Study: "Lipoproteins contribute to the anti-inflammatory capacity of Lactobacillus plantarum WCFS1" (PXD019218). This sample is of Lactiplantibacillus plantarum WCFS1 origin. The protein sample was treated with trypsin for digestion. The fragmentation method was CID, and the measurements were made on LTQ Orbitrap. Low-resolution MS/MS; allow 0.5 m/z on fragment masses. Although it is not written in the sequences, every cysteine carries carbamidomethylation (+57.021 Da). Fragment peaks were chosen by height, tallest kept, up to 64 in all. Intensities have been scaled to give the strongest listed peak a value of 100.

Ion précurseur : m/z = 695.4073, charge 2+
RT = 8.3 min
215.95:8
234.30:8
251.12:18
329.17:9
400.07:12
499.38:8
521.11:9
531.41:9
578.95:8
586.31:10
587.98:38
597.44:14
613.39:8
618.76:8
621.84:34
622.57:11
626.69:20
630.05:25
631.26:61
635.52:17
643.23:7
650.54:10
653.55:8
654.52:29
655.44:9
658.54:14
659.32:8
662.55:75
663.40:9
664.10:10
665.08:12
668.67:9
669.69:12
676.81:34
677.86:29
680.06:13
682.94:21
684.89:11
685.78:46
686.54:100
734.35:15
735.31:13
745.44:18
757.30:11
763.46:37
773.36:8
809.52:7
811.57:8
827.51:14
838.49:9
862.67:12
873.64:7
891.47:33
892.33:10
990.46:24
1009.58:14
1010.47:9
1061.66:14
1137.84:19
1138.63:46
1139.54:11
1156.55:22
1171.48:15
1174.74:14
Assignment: SQLAVKKNSSISK
Conf.: confident, 99%
Modifications: none; Chemical formula: C59H108N18O20; Calculated mass: 1388.7987 Da; Cleavages seen: 9 of 12; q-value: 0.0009; Neutral mass: 1388.800 Da; Order not fixed by the main ion series: S1-Q2, S9-I11
Fragment annotation:
ion	m/z
parent-H2O++	686.54
b11-H2O	1138.63
y11++	587.98
y7	763.46
y8	891.47
y9	990.46
b11	1156.55
y7-H2O	745.44
y6	635.52
y10	1061.66
y11	1174.74
b4	400.07
b12++	622.57
b11-H2O 13C	1139.54
y8 13C	892.33
b3	329.17
y5	521.11
y10++	531.41
b11++ or y11-H2O++	578.95
b5	499.38
b2	215.95
y2	234.30
b12-H2O++	613.39
y8-H2O	873.64